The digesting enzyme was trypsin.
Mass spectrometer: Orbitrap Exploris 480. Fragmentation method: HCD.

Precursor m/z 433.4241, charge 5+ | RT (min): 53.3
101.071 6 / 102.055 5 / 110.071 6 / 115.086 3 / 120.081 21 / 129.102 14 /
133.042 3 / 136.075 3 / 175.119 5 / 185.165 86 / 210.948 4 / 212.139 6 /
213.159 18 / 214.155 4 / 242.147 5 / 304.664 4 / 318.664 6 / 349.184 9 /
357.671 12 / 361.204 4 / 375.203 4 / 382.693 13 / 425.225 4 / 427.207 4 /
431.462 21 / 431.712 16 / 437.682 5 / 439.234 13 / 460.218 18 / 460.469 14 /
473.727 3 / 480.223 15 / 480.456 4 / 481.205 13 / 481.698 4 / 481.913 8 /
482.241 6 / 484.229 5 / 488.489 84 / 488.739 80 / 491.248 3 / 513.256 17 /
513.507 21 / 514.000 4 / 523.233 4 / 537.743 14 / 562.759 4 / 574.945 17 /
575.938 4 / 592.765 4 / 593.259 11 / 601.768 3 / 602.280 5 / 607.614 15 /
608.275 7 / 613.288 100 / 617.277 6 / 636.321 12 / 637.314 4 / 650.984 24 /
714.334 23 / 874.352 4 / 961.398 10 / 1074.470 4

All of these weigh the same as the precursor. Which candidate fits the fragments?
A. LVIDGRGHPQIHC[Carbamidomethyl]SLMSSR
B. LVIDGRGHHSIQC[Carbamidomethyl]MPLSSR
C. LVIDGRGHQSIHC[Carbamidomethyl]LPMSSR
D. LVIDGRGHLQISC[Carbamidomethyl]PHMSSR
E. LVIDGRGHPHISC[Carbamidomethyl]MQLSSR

D, LVIDGRGHLQISC[Carbamidomethyl]PHMSSR. b and y ions matched: 7 for A, 6 for B, 7 for C, 17 for D and 6 for E.

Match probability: 99%
What each peak is: 101.07 imm. Q | 110.07 imm. H | 133.04 imm. C(cam) | 175.12 y1 | 185.17 a2 | 213.16 b2 | 214.16 int LQ-CO | 242.15 int LQ | 349.18 y3 | 357.67 y6²⁺ | 437.68 y7²⁺ | 480.22 y4 | 481.21 y8²⁺ | 537.74 y9²⁺ | 574.95 y15³⁺ | 592.77 y10-H2O²⁺ | 593.26 y10-NH3²⁺ | 601.77 y10²⁺ | 613.29 y16³⁺ | 617.28 y5 | 650.98 y17³⁺ | 714.33 y6 | 874.35 y7 | 961.40 y8 | 1074.47 y9